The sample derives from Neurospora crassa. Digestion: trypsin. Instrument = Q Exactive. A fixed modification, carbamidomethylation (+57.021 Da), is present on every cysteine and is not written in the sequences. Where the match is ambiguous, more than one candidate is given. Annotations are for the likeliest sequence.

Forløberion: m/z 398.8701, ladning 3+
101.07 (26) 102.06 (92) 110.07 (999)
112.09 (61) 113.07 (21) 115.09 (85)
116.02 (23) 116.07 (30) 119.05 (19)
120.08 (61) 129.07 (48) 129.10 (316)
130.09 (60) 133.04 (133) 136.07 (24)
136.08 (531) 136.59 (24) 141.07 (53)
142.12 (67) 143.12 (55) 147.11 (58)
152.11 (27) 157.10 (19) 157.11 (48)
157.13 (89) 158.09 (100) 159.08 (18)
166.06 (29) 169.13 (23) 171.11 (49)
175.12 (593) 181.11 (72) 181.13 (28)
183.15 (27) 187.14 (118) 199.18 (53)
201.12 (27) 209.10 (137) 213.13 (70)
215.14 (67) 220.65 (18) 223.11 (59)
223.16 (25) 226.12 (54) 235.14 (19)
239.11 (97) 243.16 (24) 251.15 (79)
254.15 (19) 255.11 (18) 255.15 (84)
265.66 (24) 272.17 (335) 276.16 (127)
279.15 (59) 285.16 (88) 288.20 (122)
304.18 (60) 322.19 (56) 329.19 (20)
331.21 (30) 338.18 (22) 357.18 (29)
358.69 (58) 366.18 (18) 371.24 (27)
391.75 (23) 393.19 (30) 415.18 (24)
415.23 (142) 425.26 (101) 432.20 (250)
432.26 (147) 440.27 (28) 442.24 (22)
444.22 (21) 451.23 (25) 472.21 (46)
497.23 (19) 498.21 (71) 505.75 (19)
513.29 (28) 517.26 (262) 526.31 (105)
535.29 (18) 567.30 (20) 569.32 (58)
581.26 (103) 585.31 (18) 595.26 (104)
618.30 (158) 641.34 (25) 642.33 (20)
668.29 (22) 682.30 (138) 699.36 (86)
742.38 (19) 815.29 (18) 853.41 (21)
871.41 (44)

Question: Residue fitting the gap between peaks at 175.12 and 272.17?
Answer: For a gap of 97.05, the match is proline (P), with residue mass 97.05.

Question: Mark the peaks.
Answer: 175.12 y1 +R, 272.17 y2 +P, 136.59 y2 2+, 432.20 y3 +C, 595.26 y4 +Y, 682.30 y5 +S, 157.11 y1-H2O, 158.09 y1-NH3, 255.15 y2-NH3, 393.19 precursor-NH3 3+, 102.06 immonium E, 112.09 immonium R-NH3, 133.04 immonium C(cam), 136.08 immonium Y

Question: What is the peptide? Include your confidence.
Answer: LKEAASYCPR
Assignment confidence: 0.98

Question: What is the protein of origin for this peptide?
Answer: Methionine synthase (NCU10020, Q7S0I6), residues 328 to 337.

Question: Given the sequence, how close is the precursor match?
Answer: Theory gives m/z 398.8694; the error is then +1.8 ppm.